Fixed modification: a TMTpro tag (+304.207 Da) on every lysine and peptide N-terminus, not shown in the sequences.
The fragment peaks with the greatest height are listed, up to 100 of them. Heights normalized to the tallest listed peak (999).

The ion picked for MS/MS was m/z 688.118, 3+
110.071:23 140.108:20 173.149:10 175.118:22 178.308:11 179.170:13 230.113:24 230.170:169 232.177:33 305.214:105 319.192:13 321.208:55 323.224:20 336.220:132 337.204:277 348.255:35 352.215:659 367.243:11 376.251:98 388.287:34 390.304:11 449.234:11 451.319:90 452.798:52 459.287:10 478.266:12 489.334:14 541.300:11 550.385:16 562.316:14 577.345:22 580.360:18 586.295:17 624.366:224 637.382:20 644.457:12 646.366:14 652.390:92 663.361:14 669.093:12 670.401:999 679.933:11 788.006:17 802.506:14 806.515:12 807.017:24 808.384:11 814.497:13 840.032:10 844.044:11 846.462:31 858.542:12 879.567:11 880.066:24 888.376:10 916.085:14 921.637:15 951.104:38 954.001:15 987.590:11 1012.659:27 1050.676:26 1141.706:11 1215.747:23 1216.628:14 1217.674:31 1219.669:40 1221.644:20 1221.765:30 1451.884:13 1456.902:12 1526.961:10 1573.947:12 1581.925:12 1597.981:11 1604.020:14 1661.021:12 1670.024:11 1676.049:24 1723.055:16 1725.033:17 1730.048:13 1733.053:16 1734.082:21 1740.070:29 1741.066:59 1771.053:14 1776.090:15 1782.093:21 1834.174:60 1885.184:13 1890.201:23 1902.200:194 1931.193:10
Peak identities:
| m/z | ion |
|---|---|
| 305.21 | tag ion |
| 348.26 | a1 |
| 376.25 | b1 |
| 451.32 | y1 |
| 489.33 | b2 |
| 580.36 | y2 |
| 806.52 | b6++ |
| 844.04 | y6++ |
| 921.64 | b3 |
| 1012.66 | y3 |
| 1050.68 | b4 |
| 1141.71 | y4 |
Plausible peptides:
* ALKEKEK (prob. 90%)
Mods: only the fixed ones
Molecular formula: C69[13C]28H168N14[15N]8O24
Calculated mass: 2061.3304 Da
Cleavages seen: 6 of 6
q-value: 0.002
Stretches of unproven order: none

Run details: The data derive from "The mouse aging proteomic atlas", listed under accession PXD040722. Source organism: Mus musculus. Sample details: strain: C57BL/6J; genotype: wild type; mixed in run: ages 6, 15, 24 and 30 months. Proteolytic enzyme: trypsin. The mass spectrometer used for acquisition was Orbitrap Fusion Lumos.